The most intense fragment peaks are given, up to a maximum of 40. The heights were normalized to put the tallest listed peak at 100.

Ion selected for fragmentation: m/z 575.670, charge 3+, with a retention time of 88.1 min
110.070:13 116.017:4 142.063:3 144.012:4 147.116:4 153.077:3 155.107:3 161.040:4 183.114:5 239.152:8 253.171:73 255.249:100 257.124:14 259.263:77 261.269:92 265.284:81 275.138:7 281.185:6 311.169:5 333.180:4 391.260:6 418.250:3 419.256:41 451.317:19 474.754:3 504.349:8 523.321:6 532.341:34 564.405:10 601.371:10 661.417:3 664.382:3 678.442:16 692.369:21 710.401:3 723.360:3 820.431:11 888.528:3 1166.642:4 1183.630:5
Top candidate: [TMTpro]-NIC[Carbamidomethyl]QQVNIK[TMTpro]
Confidence: 99%
Close rivals: none
Monoisotopic mass: 1723.9900 Da
Matched intensity: 24%
Cleavages seen: 7 of 8
From protein: Eukaryotic translation initiation factor 3 subunit A (EIF3A, A0A061IEX0)
Organism: Cricetulus griseus
Precursor neutral mass: 1723.988 Da
Peaks accounted for:
419.256 → b(1)
532.341 → b(2)
692.369 → b(3)
451.317 → y(1)
678.442 → y(3)
820.431 → b(4)
564.405 → y(2)
504.349 → a(2)
391.260 → a(1)
661.417 → y(3)-NH3
664.382 → a(3)

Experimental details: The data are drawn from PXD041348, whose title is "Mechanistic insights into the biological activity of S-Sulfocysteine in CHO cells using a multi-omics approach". Organism of origin: Cricetulus griseus. The sample: run type: fraction series; strain: CHO-K1 GS; material: cells; extract: tryptic peptides, high pH reversed-phase fraction; fraction: fraction 3. Proteins were digested with trypsin. Mass spectrometer used: timsTOF Pro.